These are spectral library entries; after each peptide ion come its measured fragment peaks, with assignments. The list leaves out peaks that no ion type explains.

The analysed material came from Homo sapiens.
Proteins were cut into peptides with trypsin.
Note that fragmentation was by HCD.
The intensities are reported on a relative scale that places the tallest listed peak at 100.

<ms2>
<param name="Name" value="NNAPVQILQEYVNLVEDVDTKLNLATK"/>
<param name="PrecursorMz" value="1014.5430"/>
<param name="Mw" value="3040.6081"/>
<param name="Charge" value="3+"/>
<mz>101.071 129.102 136.075 147.112 169.133 197.128 212.067 228.134 229.093 242.149 248.160 283.103 300.130 325.186 341.218 438.271 551.355 659.405 836.955 888.557 1003.584 1032.550 1088.051 1096.556 1102.626 1153.111 1153.620 1209.667 1217.666 1273.675 1346.712 1371.767 1445.765</mz>
<intensity>11 18 18 11 19 11 27 15 100 12 9 20 62 42 7 19 10 8 8 12 12 9 7 31 8 17 30 11 9 8 19 13 12</intensity>
<ion>"imm. Q" "y(1)-H2O" "imm. Y" "y(1)" "PV-CO internal" "PV internal" "b(2)-NH3" "VQ internal" "b(2)" "QI internal" "y(2)" "b(3)-NH3" "b(3)" "PVQ internal" "VQI internal" "PVQI internal" "PVQIL internal" "y(6)" "y(15) 2+" "y(8)" "y(9)" "y(18) 2+" "y(19)-NH3 2+" "y(19) 2+" "y(10)" "y(20) 2+" "y(20) 2+ 13C" "y(21) 2+" "y(11)" "y(22) 2+" "y(12)" "y(24) 2+" "y(13)"</ion>
</ms2>
Estimated probability: 99%

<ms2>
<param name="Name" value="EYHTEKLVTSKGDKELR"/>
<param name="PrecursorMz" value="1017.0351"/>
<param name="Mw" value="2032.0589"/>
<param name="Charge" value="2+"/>
<mz>110.072 175.119 288.203 430.172 513.209 531.220 545.341 642.253 717.397 788.358 870.985 883.431 901.439 932.518 952.513 1000.513 1008.030 1033.555 1132.629 1245.707 1373.817 1502.878 1603.893</mz>
<intensity>7 10 33 27 6 10 41 8 8 8 28 9 18 22 10 32 100 39 31 29 17 7 7</intensity>
<ion>"imm. H" "y(1)" "y(2)" "b(3)" "b(4)-H2O" "b(4)" "y(4)" "b(5)-H2O" "y(6)" "b(6)" "y(15) 2+" "b(7)-H2O" "b(7)" "y(8)" "y(16) 2+" "b(8)" "p-H2O 2+" "y(9)" "y(10)" "y(11)" "y(12)" "y(13)" "y(14)"</ion>
</ms2>
Estimated probability: 99%

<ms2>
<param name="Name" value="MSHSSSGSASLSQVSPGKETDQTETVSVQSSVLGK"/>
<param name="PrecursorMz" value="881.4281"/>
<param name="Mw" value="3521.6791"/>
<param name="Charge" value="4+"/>
<mz>315.165 317.217 402.197 451.175 503.320 516.723 551.234 560.239 590.348 615.263 628.289 673.800 701.384 718.415 817.483 858.393 901.344 904.510 919.359 1003.583 1014.432 1030.970 1032.449 1045.522 1046.030 1069.486 1089.055 1094.981 1101.467 1104.629 1119.469 1233.664 1247.531 1251.562 1252.042 1344.627 1346.594 1433.644</mz>
<intensity>6 22 6 6 11 5 6 7 27 6 5 13 17 28 31 6 18 100 12 20 14 5 17 7 11 13 14 10 6 25 6 5 6 13 10 5 22 12</intensity>
<ion>"SQV internal" "y(3)" "SQVS internal" "b(10)-H2O 2+" "y(5)" "b(11) 2+" "b(12)-H2O 2+" "b(12) 2+" "y(6)" "b(13)-H2O 2+" "PGKETD internal" "b(14) 2+" "y(7)-NH3" "y(7)" "y(8)" "b(18) 2+" "b(10)-H2O" "y(9)" "b(10)" "y(10)" "b(11)-H2O" "b(21) 2+" "b(11)" "y(20) 2+" "y(20) 2+ 13C" "b(32) 3+" "y(21) 2+" "b(22) 2+" "b(12)-H2O" "y(11)" "b(12)" "y(12)" "b(13)" "b(25)-H2O 2+" "b(25)-NH3 2+" "b(27)-H2O 2+" "b(14)" "b(15)"</ion>
</ms2>
Estimated probability: 99%

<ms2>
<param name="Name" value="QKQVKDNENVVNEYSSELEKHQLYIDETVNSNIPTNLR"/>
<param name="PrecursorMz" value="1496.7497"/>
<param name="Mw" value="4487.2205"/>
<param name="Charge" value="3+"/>
<mz>175.119 239.149 240.133 385.219 466.278 467.261 484.286 600.345 709.399 710.383 713.429 727.408 827.472 914.505 953.466 1028.546 1064.043 1127.620 1128.088 1166.571 1228.664 1241.101 1249.165 1265.649 1305.629 1357.703 1362.168 1400.696 1443.689 1472.725 1500.238 1508.746 1585.814 1748.878 1861.969 1990.024 2127.075</mz>
<intensity>18 15 9 21 11 15 11 100 13 17 10 14 8 12 9 23 20 10 18 10 17 10 8 11 12 54 13 13 11 28 10 9 19 22 16 14 11</intensity>
<ion>"y(1)" "b(2)-H2O" "b(2)-NH3" "b(3)" "b(4)-H2O" "b(4)-NH3" "b(4)" "y(5)" "b(6)-H2O" "b(6)-NH3" "y(6)" "b(6)" "y(7)" "y(8)" "b(8)-NH3" "y(9)" "y(18) 2+" "y(10)" "y(19) 2+" "b(10)-NH3" "y(11)" "b(21)-H2O 2+" "y(21) 2+" "b(11)-NH3" "b(22)-NH3 2+" "y(12)" "b(23)-NH3 2+" "y(24) 2+" "b(24)-NH3 2+" "y(13)" "b(25)-NH3 2+" "b(25) 2+" "y(14)" "y(15)" "y(16)" "y(17)" "y(18)"</ion>
</ms2>
Estimated probability: 99%